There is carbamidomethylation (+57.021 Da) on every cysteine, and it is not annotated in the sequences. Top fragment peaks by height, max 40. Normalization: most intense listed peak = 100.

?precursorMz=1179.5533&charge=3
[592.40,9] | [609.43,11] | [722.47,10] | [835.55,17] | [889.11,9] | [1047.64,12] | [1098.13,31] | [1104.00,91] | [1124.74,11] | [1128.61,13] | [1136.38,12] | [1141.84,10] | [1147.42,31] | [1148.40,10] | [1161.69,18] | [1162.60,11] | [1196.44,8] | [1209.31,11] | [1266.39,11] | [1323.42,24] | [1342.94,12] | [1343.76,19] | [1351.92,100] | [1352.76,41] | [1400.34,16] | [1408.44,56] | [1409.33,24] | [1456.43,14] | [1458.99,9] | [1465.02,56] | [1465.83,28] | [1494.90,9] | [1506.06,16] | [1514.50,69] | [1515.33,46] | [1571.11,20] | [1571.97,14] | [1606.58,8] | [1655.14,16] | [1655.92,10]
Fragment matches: 1047.64 [y9] | 1209.31 [y21++] | 1266.39 [y22++ +N] | 1323.42 [y23++ +N] | 1351.92 [y24++ +G] | 1408.44 [y25++ +I] | 1465.02 [y26++ +I] | 1514.50 [y27++ +V] | 1571.11 [y28++ +I] | 1606.58 [y29++ +A] | 1655.14 [y30++ +P] | 1104.00 [y30+++] | 1141.84 [y31+++ +N] | 609.43 [b6] | 722.47 [b7 +I] | 835.55 [b8 +I] | 1458.99 [b27++] | 592.40 [b6-NH3]
Likeliest peptide: NNPAIVIIGNNGQFHYDHQNDGANQALASCQR
Match confidence: 0.90
Runners-up: -
Modifications: only the fixed ones | Molecular formula: C148H226N50O50S | Calculated mass: 3535.6400 Da | Precursor mass error: -0.5 ppm | Bonds covered: 13 of 31 | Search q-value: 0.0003 | Order not fixed by the main ion series: G12-A23, N24-L27, A28-R32

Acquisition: The sample originates from Equus caballus. Protein digestion was performed with trypsin. Instrument: Orbitrap Fusion. Fragment m/z values are accurate only to about 0.5.